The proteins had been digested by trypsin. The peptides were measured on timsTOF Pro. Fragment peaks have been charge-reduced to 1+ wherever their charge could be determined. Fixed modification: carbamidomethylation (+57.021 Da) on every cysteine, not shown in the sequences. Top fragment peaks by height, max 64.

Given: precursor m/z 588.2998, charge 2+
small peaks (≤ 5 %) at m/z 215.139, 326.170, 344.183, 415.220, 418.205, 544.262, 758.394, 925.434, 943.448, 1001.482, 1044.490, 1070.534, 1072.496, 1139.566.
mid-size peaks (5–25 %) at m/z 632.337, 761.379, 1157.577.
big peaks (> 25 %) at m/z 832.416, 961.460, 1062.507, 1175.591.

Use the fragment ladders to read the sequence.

The neutral mass of the precursor (m/z 588.2998, 2+) is 1174.585 Da.

We read the y series from the C-terminus, starting from water plus a proton (19.018):
y? 418.205: +399.187 = an unresolved gap
y? 632.337: +214.132 = a gap that fits L/I + T (order open)
y? 761.379: +129.042 = E
y? 832.416: +71.037 = A
y? 961.460: +129.044 = E
y? 1062.507: +101.047 = T
Difference between MH+ and the last y ion: 113.09 = L/I

b series from the N-terminal end, starting value H+ (1.007):
b2 215.139: +214.132 = a gap that fits L/I + T (order open)
b3 344.183: +129.044 = E
b4 415.220: +71.037 = A
b5 544.262: +129.042 = E
b? 758.394: +214.132 = a gap that fits L/I + T (order open)
b? 1001.482: +243.088 = a gap that fits D + Q, or E + N, or G + W (order open)
Last b -> MH+ - H2O (whole peptide): 156.10 = R

From these steps alone: LTEAE[gap 214.132][gap 243.088]R. Each L may be isoleucine.

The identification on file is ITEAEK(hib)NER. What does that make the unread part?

214.132: K(hib), 214.132 by calculation
243.088: NE, 243.086 by calculation
Total: 1174.583 Da calculated, 1174.585 Da from the precursor.

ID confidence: 90%
Ion assignments:
215.139: b2
326.170: b3-H2O
344.183: b3
415.220: b4
418.205: y3
544.262: b5
632.337: y4
758.394: b6
761.379: y5
832.416: y6
943.448: y7-H2O
961.460: y7
1001.482: b8
1044.490: y8-H2O
1062.507: y8
1175.591: parent